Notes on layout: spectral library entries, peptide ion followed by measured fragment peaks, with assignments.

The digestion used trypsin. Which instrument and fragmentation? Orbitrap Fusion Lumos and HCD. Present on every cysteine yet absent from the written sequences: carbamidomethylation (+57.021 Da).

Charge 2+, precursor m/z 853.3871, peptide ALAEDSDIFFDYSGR
143.117 | 10
147.113 | 10
150.411 | 6
155.081 | 7
156.837 | 7
157.133 | 52 (a2+)
171.076 | 8
171.112 | 12
171.549 | 7
175.118 | 8 (y1+)
178.266 | 98
185.128 | 50 (b2+)
201.087 | 19 (internal-AE)
217.081 | 13
240.134 | 10
241.082 | 10
256.165 | 22 (b3+)
258.145 | 10
275.908 | 8
305.313 | 8
310.212 | 10
316.115 | 14 (internal-AED)
319.171 | 14 (y3+)
346.124 | 14
369.176 | 9
388.134 | 11
409.280 | 11
423.260 | 21
482.235 | 40 (y4+)
488.405 | 8
500.160 | 10
522.328 | 15
593.382 | 8
597.262 | 35 (y5+)
624.297 | 9
688.248 | 9
702.295 | 14 (b7+)
744.330 | 50 (y6+)
774.316 | 11
831.532 | 45
832.534 | 64
891.398 | 100 (y7+)
923.501 | 8
930.606 | 10
931.608 | 23
1004.482 | 46 (y8+)
1060.652 | 18
1119.507 | 19 (y9+)
1189.688 | 28
1206.540 | 44 (y10+)
1293.846 | 10
1318.726 | 29
1321.565 | 62 (y11+)
1450.608 | 35 (y12+)
1521.645 | 47 (y13+)
1583.142 | 12
1596.639 | 10
Assignment confidence: high, 99%

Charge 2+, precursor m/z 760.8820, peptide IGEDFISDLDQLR
136.075 | 27
155.081 | 3
171.112 | 11 (b2+)
173.128 | 4
175.119 | 9 (y1+)
178.258 | 11
178.267 | 49
183.076 | 5
183.148 | 3
187.071 | 4 (internal-GE)
187.144 | 5
200.102 | 14
222.106 | 3
233.165 | 6
245.077 | 3 (internal-ED)
250.708 | 3
263.102 | 4 (internal-DF)
271.140 | 5
288.165 | 3
288.202 | 6 (y2+)
300.155 | 8 (b3+)
302.098 | 13 (internal-GED)
339.202 | 7
376.185 | 5 (internal-DFI)
382.171 | 3
399.198 | 8
402.200 | 3
415.182 | 11 (b4+)
416.260 | 6 (y3+)
421.170 | 8
433.207 | 3
438.846 | 3
449.165 | 7 (internal-GEDF)
469.741 | 18
475.290 | 3
516.243 | 5
517.229 | 4
531.288 | 7 (y4+)
534.255 | 15 (a5+)
544.236 | 3 (b5-H2O+)
552.314 | 3
562.251 | 10 (b5+)
609.333 | 4
644.371 | 18 (y5+)
647.341 | 4
653.361 | 4
668.364 | 12
738.390 | 5
784.405 | 3
823.616 | 3
841.421 | 18
846.430 | 100 (y7+)
938.474 | 86
959.513 | 54 (y8+)
1066.552 | 11
1101.534 | 5
1102.544 | 5
1106.580 | 19 (y9+)
1134.143 | 3
1221.604 | 18 (y10+)
1329.630 | 3
1350.649 | 4 (y11+)
1407.672 | 14 (y12+)
1483.511 | 3
Assignment confidence: high, 99%

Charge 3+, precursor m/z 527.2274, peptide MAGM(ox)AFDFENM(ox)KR
136.075 | 15
147.112 | 17
149.433 | 8
165.729 | 6
175.090 | 26 (a2+)
175.118 | 15 (y1+)
178.262 | 100
187.143 | 9
187.640 | 7
198.103 | 8
199.171 | 8
203.085 | 9 (b2+)
205.064 | 9
211.960 | 7
223.686 | 8
264.563 | 9
276.100 | 14 (internal-AGM(ox))
280.053 | 8
297.356 | 8
302.847 | 9
316.390 | 9
322.403 | 9
353.221 | 8
403.484 | 9
420.704 | 16 (y6++)
445.278 | 9
473.184 | 9
473.221 | 8
509.761 | 9
517.817 | 10
518.311 | 11
564.291 | 10 (y4+)
587.271 | 21 (y9++)
657.301 | 22 (y11-CH4SO++)
670.320 | 10
679.289 | 9
689.303 | 15 (y11++)
692.822 | 23 (y12-CH4SO++)
696.319 | 9
697.318 | 10
724.819 | 22 (y12++)
740.441 | 22
811.490 | 12
891.430 | 15 (y7-CH4SO+)
896.430 | 21
955.430 | 20 (y7+)
1102.497 | 15 (y8+)
Assignment confidence: high, 99%

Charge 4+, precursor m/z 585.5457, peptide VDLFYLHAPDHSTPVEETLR
169.096 | 12
171.112 | 15
178.266 | 100
185.164 | 10
187.107 | 17 (a2+)
199.180 | 10
201.123 | 19
215.102 | 24 (b2+)
225.097 | 13
258.144 | 18
261.159 | 11
276.154 | 11
376.186 | 10 (internal-DLF)
422.230 | 23 (y7++)
459.238 | 11
459.741 | 22
485.281 | 19
518.293 | 21 (y4+)
533.779 | 11
539.326 | 10
549.302 | 27
632.348 | 17
633.251 | 12
647.333 | 27 (y5+)
650.315 | 28
671.665 | 15
679.325 | 33
690.833 | 10 (y12++)
703.284 | 13
709.362 | 13
723.006 | 36
726.359 | 17 (y13++)
740.681 | 12
741.012 | 19
746.403 | 16 (y6+)
746.684 | 98
767.383 | 16
767.882 | 27
768.383 | 42
780.415 | 14
781.415 | 17
794.885 | 16 (y14++)
823.895 | 17
843.455 | 79 (y7+)
846.444 | 19
868.872 | 11
886.450 | 15
906.437 | 28
909.430 | 12
913.494 | 16
917.471 | 27
918.473 | 36
932.960 | 17 (y16++)
944.500 | 15 (y8+)
959.539 | 16
981.953 | 11
1024.451 | 18
1030.551 | 11
1031.549 | 28
1045.424 | 14
1046.979 | 17
1194.620 | 11
1207.482 | 10
1320.576 | 12
Assignment confidence: high, 99%

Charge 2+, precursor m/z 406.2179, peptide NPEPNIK
87.055 | 6 (a1+)
102.054 | 3 (imm E)
110.071 | 2
125.070 | 5
129.102 | 22 (y1-H2O+)
130.086 | 13 (y1-NH3+)
136.075 | 5
147.112 | 21 (y1+)
153.065 | 2
167.081 | 2
168.065 | 4
175.118 | 3
178.260 | 6
178.270 | 5
184.107 | 4 (a2+)
185.091 | 4
195.076 | 12 (b2-NH3+)
199.107 | 18 (internal-PE-CO)
200.138 | 3
209.092 | 2 (internal-PE-H2O)
212.102 | 18 (b2+)
227.102 | 12 (internal-PE)
236.102 | 2
237.086 | 3
239.102 | 2
260.196 | 9 (y2+)
264.097 | 2
276.702 | 2
282.107 | 4
297.190 | 2
307.091 | 19
312.940 | 2
323.134 | 7 (b3-H2O+)
324.118 | 6 (b3-NH3+)
325.186 | 9 (internal-PNI)
340.191 | 9 (y6-H2O++)
341.145 | 4 (b3+)
349.174 | 3
349.196 | 29 (y6++)
354.189 | 100
357.211 | 2 (y3-NH3+)
368.186 | 15
374.238 | 5 (y3+)
375.642 | 2
380.186 | 8
389.191 | 39
396.733 | 3
408.223 | 5
436.227 | 2
438.199 | 2 (b4+)
469.276 | 5
471.252 | 2
471.291 | 68 (y4+)
474.266 | 4
518.187 | 3
523.286 | 2
533.271 | 2
551.278 | 3 (internal-PEPNI)
561.265 | 6
582.323 | 34 (y5-H2O+)
600.333 | 9 (y5+)
610.317 | 2
628.301 | 3
697.385 | 6 (y6+)
Assignment confidence: high, 99%